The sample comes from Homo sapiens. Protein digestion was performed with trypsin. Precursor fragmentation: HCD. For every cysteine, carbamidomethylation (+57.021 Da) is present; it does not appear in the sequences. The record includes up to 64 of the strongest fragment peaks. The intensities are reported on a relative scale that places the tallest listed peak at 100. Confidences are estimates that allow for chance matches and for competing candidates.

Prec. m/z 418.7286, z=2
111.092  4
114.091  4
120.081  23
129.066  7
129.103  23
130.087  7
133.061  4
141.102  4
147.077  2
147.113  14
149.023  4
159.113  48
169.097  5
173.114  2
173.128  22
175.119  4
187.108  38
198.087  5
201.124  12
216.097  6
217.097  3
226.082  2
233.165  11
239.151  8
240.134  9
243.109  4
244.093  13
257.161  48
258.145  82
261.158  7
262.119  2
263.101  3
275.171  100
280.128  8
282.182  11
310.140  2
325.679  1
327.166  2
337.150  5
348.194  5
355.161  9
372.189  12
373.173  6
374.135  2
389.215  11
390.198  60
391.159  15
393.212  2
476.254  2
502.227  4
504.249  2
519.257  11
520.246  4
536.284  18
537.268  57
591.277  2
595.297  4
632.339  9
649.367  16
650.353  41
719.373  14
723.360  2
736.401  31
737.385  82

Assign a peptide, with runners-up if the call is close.
VSLFN(deam)QK
Confidence: 99%
Could also be: nothing close

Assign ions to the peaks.
120.081  F immonium
129.103  y1-H2O
130.087  y1-NH3
147.113  y1
159.113  a2
169.097  b2-H2O
173.128  internal SL-CO
187.108  b2
201.124  internal SL
216.097  internal N(deam)Q-CO
233.165  internal LF-CO
244.093  internal N(deam)Q
257.161  y2-H2O
258.145  y2-NH3
261.158  internal LF
263.101  internal FN(deam)
275.171  y2
282.182  b3-H2O
325.679  y5 2+
348.194  internal SLF
372.189  y3-H2O
373.173  y3-NH3
390.198  y3
391.159  internal FN(deam)Q
504.249  internal LFN(deam)Q
519.257  y4-H2O
537.268  y4
650.353  y5
719.373  y6-H2O
737.385  y6